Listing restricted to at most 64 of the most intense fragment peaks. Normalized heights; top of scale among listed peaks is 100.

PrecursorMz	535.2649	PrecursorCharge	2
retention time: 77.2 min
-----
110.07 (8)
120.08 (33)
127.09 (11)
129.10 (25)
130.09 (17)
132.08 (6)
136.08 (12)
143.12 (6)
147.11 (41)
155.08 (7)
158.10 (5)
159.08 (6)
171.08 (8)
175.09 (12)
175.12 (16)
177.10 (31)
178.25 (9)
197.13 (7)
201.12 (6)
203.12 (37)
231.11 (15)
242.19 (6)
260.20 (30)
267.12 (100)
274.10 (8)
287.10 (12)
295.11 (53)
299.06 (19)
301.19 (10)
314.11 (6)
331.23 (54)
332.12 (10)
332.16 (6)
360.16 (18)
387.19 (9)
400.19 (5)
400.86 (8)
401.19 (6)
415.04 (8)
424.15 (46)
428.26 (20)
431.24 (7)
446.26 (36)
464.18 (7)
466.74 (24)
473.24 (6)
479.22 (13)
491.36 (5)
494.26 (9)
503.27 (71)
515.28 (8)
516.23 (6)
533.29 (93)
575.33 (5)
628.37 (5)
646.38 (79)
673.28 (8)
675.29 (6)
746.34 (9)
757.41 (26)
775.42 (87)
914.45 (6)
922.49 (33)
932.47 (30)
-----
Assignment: M(+15.99)FEISDALK
Match probability: 99%
Molecular formula: C47H76N10O16S; Mass error: -0.8 ppm; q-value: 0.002; Source protein: Target of Nesh-SH3 (ABI3BP, Q7Z7G0); Cleavage: one end was not made by the enzyme
Identified fragments:
mz,ion
120.08,F immonium
129.10,y(1)-H2O
130.09,y(1)-NH3
147.11,y(1)
201.12,internal-IS
231.11,b(2)-CH4SO
242.19,y(2)-H2O
260.20,y(2)
267.12,a(2)
274.10,internal-SDA
295.11,b(2)
331.23,y(3)
360.16,b(3)-CH4SO
387.19,internal-ISDA
424.15,b(3)
446.26,y(4)
473.24,b(4)-CH4SO
503.27,parent-CH4SO^2+
515.28,y(5)-H2O
533.29,y(5)
628.37,y(6)-H2O
646.38,y(6)
675.29,b(6)-CH4SO
746.34,b(7)-CH4SO
757.41,y(7)-H2O
775.42,y(7)
922.49,y(8)

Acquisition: Organism(s): Homo sapiens. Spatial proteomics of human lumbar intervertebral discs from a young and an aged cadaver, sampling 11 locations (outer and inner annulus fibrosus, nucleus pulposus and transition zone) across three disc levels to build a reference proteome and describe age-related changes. Recorded for this sample: material: intervertebral disc; extract: 4M guanidine hydrochloride extract, tryptic peptides; fraction: high pH reversed-phase fraction 2. The proteins had been digested by trypsin. The instrument in this experiment was Orbitrap Fusion Lumos; ions were fragmented by HCD.